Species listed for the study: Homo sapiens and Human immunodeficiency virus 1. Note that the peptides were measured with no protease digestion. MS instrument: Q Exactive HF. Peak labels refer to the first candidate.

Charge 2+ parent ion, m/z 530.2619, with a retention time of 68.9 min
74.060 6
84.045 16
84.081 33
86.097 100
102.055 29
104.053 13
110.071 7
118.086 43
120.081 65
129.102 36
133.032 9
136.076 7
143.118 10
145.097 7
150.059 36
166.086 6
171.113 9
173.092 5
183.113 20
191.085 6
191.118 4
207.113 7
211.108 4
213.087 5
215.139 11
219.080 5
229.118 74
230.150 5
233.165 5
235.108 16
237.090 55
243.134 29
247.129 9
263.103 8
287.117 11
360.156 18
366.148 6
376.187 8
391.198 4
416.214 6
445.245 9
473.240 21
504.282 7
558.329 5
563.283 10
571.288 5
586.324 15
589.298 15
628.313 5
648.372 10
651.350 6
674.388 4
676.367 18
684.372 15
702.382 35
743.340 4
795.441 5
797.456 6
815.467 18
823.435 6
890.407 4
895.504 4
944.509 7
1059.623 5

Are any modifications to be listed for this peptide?
No, nothing to report.

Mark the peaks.
Imm-L/I 86.097, Imm-F 120.081, y2 237.090, y1 150.059, Imm-K-17 84.081, b6 676.367, Imm-M 104.053, b5 563.283, a6 648.372, internal-DFI 376.187, internal-KDFI 504.282, a2 145.097, b4 416.214, b7 823.435, y3-18 366.148, a1 74.060, b2 173.092, a7 795.441, y2-18 219.080, internal-KDF 391.198

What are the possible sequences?
TAKDFIFSM (high)

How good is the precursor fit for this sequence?
Error in ppm: -1.3 (calculated m/z 530.2626).

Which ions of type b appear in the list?
b2, b4, b5, b6 and b7.

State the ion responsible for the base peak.
m/z 86.097 = Imm-L/I; the immonium ion of leucine or isoleucine.

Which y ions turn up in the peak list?
y1 and y2.